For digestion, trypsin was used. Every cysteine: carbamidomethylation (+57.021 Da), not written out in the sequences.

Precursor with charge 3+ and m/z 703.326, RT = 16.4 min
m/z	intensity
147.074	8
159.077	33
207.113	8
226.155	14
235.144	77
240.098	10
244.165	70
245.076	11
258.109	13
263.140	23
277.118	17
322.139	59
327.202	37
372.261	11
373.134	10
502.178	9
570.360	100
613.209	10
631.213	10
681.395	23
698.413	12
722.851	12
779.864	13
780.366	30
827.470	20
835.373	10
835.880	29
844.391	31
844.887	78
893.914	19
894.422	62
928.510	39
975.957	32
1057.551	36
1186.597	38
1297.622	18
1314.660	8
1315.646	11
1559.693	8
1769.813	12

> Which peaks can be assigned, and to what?
y2 +PK at 244.165, y3 +K at 372.261, y5 +PT at 570.360, y6 +Q at 698.413, y7 +E at 827.470, y8 +T at 928.510, y9 +E at 1057.551, y10 +E at 1186.597, y11 +Q at 1314.660, y13 2+ +DE at 779.864, y14 2+ +E at 844.391, y15 2+ +V at 893.914, b2 +SA at 159.077, b3 +Y at 322.139, y2-H2O at 226.155, y6-NH3 at 681.395, y11-NH3 at 1297.622, y14-H2O 2+ at 835.373, y14-NH3 2+ at 835.880, y15-NH3 at 1769.813, internal-YV-CO at 235.144, internal-EQ-H2O at 240.098, internal-ED at 245.076, internal-EQ at 258.109, internal-YV at 263.140, internal-PTK at 327.202, internal-DEQ at 373.134, internal-EDEQ at 502.178

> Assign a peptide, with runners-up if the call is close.
SAYVEDEQEETEQPTKPK
Confidence: 99%
Next best: -

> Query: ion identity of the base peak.
That peak, m/z 570.360, is y5: the last 5 residues (PTKPK), charge 1+.

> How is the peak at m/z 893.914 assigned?
At m/z 893.914 the ion is y15 2+, which denotes the last 15 residues (VEDEQEETEQPTKPK), charge 2+.

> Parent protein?
RNA polymerase II-associated protein RBA50 (SMACR_05930, A0A8S8ZDW6), residues 251 to 268.